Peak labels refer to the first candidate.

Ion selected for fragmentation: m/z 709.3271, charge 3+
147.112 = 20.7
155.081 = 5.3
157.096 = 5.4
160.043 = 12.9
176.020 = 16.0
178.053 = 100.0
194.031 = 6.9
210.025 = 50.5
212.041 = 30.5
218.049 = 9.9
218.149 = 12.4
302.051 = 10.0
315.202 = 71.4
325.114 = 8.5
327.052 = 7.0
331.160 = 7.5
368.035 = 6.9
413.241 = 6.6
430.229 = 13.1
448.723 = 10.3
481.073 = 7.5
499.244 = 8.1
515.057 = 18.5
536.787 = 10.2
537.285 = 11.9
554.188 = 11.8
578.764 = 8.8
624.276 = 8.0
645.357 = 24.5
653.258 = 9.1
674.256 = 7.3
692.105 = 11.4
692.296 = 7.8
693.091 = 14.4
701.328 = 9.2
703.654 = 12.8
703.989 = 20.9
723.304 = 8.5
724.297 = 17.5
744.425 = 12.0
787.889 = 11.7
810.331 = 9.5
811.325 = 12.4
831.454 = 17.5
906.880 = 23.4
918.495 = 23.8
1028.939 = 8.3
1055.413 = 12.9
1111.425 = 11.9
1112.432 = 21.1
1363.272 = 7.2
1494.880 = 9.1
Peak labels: {"147.112": "y1", "218.149": "y2", "315.202": "y3", "430.229": "y4", "645.357": "y6", "744.425": "y7", "831.454": "y8", "918.495": "y9", "536.787": "y11²⁺", "723.304": "b7", "810.331": "b8", "1111.425": "b11", "703.654": "prec-NH3³⁺", "331.160": "int(SKD)", "537.285": "y11²⁺ M+1", "703.989": "prec-NH3³⁺ M+1"}
Matches:
1. NGDHEVASEDGPSSVSKDPAK [confident]
PTMs: none; Molecular formula: C86H136N26O37; Share of listed intensity explained: 35%; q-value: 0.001; Precursor neutral mass: 2124.959 Da; Specificity: one end was not made by the enzyme; Residues whose order the peaks leave open: N1-A7, E9-D10, S16-K17

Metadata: Proteins were cut into peptides with trypsin. Source instrument: Q Exactive.